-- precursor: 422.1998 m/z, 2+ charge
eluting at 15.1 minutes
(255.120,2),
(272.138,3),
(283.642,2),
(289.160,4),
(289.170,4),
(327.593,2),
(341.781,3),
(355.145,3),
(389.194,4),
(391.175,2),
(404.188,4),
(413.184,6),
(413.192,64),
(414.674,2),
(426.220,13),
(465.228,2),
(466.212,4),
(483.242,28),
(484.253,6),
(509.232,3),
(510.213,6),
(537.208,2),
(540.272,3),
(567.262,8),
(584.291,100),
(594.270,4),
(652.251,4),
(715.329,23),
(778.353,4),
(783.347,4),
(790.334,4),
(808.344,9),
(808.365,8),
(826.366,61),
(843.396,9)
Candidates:
- QMTGHNR [almost certain]
Modifications: none
Formula: C32H54N14O11S
Calculated mass: 842.3817 Da
Precursor mass error: +3.9 ppm
Cleavages seen: 5 of 6
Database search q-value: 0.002
Observed mass: 842.385 Da
Identified fragments: 272.138 y2-NH3; 283.642 y5-H2O 2+; 289.160 y2; 413.192 precursor-H2O 2+; 426.220 y3; 465.228 y4-H2O; 466.212 y4-NH3; 483.242 y4; 567.262 y5-NH3; 584.291 y5; 652.251 b6-NH3; 715.329 y6

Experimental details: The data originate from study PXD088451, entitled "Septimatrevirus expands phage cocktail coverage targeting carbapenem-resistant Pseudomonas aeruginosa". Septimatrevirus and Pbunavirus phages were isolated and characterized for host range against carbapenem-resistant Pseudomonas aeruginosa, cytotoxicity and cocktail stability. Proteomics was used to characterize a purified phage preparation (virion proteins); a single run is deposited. Digestion: trypsin. Analysis was carried out on timsTOF HT.